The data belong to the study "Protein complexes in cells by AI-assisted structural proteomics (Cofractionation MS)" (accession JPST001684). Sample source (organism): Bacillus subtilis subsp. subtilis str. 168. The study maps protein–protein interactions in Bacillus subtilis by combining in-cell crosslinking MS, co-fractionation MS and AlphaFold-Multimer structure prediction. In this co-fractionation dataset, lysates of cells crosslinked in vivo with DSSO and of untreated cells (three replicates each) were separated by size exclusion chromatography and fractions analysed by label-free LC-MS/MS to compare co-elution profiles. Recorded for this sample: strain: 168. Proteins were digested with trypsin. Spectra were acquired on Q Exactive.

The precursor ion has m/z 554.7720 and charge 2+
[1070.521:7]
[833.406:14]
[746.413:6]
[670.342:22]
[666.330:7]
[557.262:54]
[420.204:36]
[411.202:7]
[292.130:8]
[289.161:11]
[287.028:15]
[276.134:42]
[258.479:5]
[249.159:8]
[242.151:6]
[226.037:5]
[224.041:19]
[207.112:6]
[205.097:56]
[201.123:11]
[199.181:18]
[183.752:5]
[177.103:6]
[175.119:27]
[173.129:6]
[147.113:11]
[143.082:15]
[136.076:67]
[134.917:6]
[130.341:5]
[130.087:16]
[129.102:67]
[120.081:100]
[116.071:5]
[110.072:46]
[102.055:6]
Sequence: FGAYLHMGGR (0.99)
PTMs: none
Molecular formula: C50H73N15O12S
Precursor error: +1.0 ppm
Intensity explained: 65%
Cleavages seen: 7 of 9
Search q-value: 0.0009
Protein match: Elongation factor Ts (tsf, P80700)
Residues whose order the peaks leave open: F1-G2
Marked peaks: 110.072 Imm-H, 120.081 Imm-F, 136.076 Imm-Y, 175.119 y(1), 177.103 a(2), 205.097 b(2), 276.134 b(3), 289.161 y(3), 292.130 GAY internal, 420.204 y(4), 557.262 y(5), 670.342 y(6), 833.406 y(7)